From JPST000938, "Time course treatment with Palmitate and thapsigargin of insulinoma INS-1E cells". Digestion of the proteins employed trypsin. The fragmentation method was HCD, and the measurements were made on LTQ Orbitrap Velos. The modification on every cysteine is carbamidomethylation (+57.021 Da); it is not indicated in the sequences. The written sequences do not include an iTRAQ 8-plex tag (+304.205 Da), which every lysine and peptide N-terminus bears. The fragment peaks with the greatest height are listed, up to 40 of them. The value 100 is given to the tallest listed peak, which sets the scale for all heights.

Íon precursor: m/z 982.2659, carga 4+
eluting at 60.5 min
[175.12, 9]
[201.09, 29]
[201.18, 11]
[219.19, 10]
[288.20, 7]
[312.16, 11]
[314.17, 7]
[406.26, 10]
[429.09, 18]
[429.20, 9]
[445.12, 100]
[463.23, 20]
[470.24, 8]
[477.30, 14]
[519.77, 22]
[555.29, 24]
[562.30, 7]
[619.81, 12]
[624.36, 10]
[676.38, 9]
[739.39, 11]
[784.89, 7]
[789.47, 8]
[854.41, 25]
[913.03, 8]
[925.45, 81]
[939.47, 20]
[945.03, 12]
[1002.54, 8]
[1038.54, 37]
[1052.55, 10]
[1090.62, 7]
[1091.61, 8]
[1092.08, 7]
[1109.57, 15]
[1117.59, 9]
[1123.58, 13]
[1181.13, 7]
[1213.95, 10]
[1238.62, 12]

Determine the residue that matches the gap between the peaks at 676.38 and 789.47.
The gap amounts to 113.09; the matching residue is leucine or isoleucine (L/I) at residue mass 113.08.

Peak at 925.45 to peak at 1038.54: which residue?
A gap of 113.09 fits leucine or isoleucine (L/I), residue mass 113.08.

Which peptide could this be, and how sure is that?
- TAFDDAIAELDTLNEDSYKDSTLIM[Oxidation]QLLR, 0.90

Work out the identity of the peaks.
y1 (175.12), int. AE (201.09), y2 (288.20), int. IAE (314.17), b1 (406.26), int. AELD (429.20), b2 (477.30), b3 (624.36), y5 (676.38), b4 (739.39), y6 (789.47), b5 (854.41), b6 (925.45), b7 (1038.54), y9 (1090.62), y9 iso1 (1091.61), b8 (1109.57), y16++ (1123.58), b9 (1238.62)

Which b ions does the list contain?
b1, b2, b3, b4, b5, b6, b7, b8 and b9.